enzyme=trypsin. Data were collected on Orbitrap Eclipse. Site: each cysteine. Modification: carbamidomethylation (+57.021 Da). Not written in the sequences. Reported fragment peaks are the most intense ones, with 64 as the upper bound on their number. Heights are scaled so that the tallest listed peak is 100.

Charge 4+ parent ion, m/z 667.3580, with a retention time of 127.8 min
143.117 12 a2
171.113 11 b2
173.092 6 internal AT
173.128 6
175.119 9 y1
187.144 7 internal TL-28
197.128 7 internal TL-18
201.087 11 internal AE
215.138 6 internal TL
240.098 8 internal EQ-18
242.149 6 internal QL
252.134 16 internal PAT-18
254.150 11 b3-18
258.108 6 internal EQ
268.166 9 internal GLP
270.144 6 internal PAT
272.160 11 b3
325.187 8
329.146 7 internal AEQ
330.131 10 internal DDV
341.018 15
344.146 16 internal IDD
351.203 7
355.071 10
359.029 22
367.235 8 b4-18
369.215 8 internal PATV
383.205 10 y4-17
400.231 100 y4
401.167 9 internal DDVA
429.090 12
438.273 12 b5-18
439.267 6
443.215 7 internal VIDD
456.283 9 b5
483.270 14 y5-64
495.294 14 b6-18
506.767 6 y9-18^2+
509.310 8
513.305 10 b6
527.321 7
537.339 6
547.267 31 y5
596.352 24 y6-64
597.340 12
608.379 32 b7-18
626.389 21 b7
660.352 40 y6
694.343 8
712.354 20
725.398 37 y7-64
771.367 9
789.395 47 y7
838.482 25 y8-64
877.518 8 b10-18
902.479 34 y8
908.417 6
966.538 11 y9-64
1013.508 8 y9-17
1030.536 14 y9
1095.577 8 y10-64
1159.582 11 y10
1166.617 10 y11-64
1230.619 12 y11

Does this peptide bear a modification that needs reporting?
Yes, it has oxidation on M22.

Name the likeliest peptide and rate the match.
VATLAGLPATVIDDVAEQLELM(+15.99)PGAR 99%